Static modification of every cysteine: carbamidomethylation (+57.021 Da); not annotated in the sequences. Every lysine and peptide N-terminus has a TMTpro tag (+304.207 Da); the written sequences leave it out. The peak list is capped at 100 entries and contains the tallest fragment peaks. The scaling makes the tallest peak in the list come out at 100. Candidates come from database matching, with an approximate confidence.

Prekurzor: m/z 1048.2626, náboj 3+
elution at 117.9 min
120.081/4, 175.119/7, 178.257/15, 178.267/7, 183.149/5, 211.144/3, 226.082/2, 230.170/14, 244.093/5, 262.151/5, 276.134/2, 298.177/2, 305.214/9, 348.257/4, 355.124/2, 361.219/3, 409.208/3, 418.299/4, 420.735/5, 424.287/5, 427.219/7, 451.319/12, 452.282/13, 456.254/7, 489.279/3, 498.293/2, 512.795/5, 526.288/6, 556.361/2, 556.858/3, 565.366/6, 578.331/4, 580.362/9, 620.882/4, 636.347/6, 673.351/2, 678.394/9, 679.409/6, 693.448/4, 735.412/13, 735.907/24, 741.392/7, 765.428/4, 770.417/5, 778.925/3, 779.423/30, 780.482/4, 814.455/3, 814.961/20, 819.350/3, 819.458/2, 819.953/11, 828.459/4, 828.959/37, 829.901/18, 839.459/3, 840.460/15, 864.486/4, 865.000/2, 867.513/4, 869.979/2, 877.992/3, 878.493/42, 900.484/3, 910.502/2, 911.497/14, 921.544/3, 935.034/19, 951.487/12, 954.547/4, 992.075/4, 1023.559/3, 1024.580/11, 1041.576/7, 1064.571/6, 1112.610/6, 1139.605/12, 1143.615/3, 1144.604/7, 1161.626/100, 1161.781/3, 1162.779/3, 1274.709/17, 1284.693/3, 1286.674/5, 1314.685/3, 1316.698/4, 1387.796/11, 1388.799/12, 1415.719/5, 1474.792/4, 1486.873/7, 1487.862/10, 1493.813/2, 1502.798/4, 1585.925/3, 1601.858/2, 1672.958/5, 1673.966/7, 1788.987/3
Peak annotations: y1 (175.119), y2 (262.151), y3 (361.219), y4 (489.279), y5 (636.347), y6 (735.412), y8 (951.487), y9 (1064.571), y10 (1161.626), y11 (1274.709), y12 (1387.796), y13 (1486.873), y14 (1585.925), y15 (1672.958), b1 (452.282), b2 (565.366), b3 (679.409), b4²⁺ (556.361), b5²⁺ (620.882), b6²⁺ (678.394), b7²⁺ (735.907), b8²⁺ (779.423), b9²⁺ (828.959), b10²⁺ (878.493), b11²⁺ (935.034), y10-H2O (1143.615), y10-NH3 (1144.604), b8-H2O²⁺ (770.417), b9-H2O²⁺ (819.953), b10-NH3²⁺ (869.979), a1 (424.287), internal IP-CO (183.149), internal IP (211.144), internal FQ (276.134), internal PLS (298.177), internal PLSE (427.219), internal PLSEV (526.288), internal PLSEVF (673.351), Imm-F (120.081), intact tag (305.214), b4²⁺ isotope (556.858), y12 isotope (1388.799), y15 isotope (1673.966)
Rank 1: FLNKEDDSVVLIPLSEVFQVSR [confident]
Modified residues: only the fixed ones
Elemental formula: C131[13C]14H234N30[15N]4O42
Mass error: +2.8 ppm
Intensity explained: 60%
Bond coverage: 20 of 21
Precursor neutral mass: 3141.766 Da
Order not shown by the fragments: S15-E16

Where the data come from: The sample was obtained from Mus musculus. Conditions of this sample: material: heart. Digest: trypsin. Instrument = Orbitrap Fusion Lumos; fragmentation = HCD.